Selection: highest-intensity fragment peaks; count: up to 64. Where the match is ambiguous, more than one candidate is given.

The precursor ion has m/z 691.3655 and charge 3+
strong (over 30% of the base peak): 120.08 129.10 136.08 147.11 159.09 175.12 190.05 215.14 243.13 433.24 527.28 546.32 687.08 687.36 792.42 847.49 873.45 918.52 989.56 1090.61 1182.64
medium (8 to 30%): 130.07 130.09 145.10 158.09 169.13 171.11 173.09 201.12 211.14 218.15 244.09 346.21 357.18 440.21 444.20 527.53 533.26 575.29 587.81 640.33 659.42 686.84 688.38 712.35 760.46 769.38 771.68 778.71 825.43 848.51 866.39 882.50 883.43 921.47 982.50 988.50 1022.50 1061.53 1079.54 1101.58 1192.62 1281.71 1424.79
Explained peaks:
147.11: y1 +K
218.15: y2 +A
346.21: y3 +Q
433.24: y4 +S
546.32: y5 +L
659.42: y6 +L
760.46: y7 +T
847.49: y8 +S
918.52: y9 +A
989.56: y10 +A
1090.61: y11 +T
243.13: b2 +LE
357.18: b3 +N
444.20: b4 +S
640.33: b6 +PV
769.38: b7 +E
883.43: b8 +N
982.50: b9 +V
129.10: y1-H2O
130.09: y1-NH3
201.12: y2-NH3
866.39: b8-NH3
215.14: a2
440.21: int. PVEN
Leading candidate: LENSPVENVTAASTLLSQAK
Reliability: 0.99
Chemical formula: C88H150N24O33
Calculated monoisotopic mass: 2071.0797 Da
Precursor neutral mass: 2071.075 Da
Stretches of unproven order: L1-E2, P5-V6
Looks chimeric with: NAQGKDQMWYEDALASSHPIILYLHGNAGTR/5 at m/z 692.14, with y1 175.12, y6 575.29, y7 712.35, y8 825.43, y9 988.50, y10 1101.58

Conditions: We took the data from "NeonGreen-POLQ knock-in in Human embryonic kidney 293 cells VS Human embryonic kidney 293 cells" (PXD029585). Sample organism: Homo sapiens. Sample details: strain: HEK-293T; material: nuclear extract; extract: mNeonGreen-Trap immunoprecipitation. The digest was prepared with trypsin. Precursors were fragmented using HCD; instrument: Orbitrap Exploris 480.